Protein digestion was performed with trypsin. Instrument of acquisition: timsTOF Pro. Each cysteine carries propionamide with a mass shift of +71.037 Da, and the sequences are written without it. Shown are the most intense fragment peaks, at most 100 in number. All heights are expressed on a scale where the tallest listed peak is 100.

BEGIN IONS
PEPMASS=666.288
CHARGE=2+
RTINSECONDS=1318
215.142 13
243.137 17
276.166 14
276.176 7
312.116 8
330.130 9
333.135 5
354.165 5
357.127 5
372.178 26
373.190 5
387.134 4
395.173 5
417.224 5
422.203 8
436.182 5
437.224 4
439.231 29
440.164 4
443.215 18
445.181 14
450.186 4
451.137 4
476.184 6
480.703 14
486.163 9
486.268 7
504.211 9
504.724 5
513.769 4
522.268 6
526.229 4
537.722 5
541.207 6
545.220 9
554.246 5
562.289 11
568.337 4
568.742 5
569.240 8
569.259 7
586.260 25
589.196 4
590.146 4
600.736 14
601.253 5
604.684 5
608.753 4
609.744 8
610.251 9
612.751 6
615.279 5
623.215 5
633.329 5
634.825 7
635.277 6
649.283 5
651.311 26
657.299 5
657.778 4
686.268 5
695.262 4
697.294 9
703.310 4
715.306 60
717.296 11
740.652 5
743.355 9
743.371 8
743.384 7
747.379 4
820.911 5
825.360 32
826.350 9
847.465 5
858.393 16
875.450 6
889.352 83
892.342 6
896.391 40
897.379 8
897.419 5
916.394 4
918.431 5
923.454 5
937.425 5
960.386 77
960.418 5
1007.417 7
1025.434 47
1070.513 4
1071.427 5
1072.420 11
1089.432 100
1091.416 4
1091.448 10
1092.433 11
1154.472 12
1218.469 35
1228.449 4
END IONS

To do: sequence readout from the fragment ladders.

Precursor (2+) at m/z 666.288: neutral mass 1330.561 Da.

y series, C-terminal end first, starting from the mass of water plus a proton (19.018):
y2 276.166: +257.148 = a gap consistent with E + K, or R + T
y3 439.231: +163.065 = Y
y4 586.260: +147.029 = M(+15.99)
y5 715.306: +129.046 = E
y6 889.352: +174.046 = C(+71.04)
y7 960.386: +71.034 = A
y8 1089.432: +129.046 = E
y9 1218.469: +129.037 = E
Going from the last y ion to the whole peptide (MH+): 113.10 = L/I

b ladder (N-terminus first), start = proton (1.007):
b2 243.137: +242.130 = a gap consistent with E + L/I, or K + N
b3 372.178: +129.041 = E
b4 443.215: +71.037 = A

Sequence with mass gaps: LEEACEM[Oxidation]Y(257.148 Da). L stands for leucine or isoleucine, which have the same mass.

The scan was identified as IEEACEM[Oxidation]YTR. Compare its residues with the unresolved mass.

257.148 = TR (calculated 257.149)
The peptide's calculated mass is 1330.553 Da.

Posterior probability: 99%
Annotation:
y2	276.166
y3	439.231
y4	586.260
y5	715.306
y6	889.352
y6(2+)	445.181
y7	960.386
y7(2+)	480.703
y8	1089.432
y8(2+)	545.220
y9	1218.469
y9(2+)	609.744
b2	243.137
b3	372.178
b4	443.215
y3-NH3	422.203
y4-CH4SO	522.268
y4-NH3	569.240
y5-CH4SO	651.311
y5-H2O	697.294
y6-CH4SO	825.360
y6-H2O(2+)	436.182
y7-CH4SO	896.391
y8-CH4SO	1025.434
y8-H2O	1071.427
y8-NH3	1072.420
y9-CH4SO	1154.472
y9-H2O(2+)	600.736
b3-H2O	354.165
a2	215.142
prec-NH3(2+)	657.778
int. EEA-H2O	312.116
int. EEA	330.130
y9(2+) isotope	610.251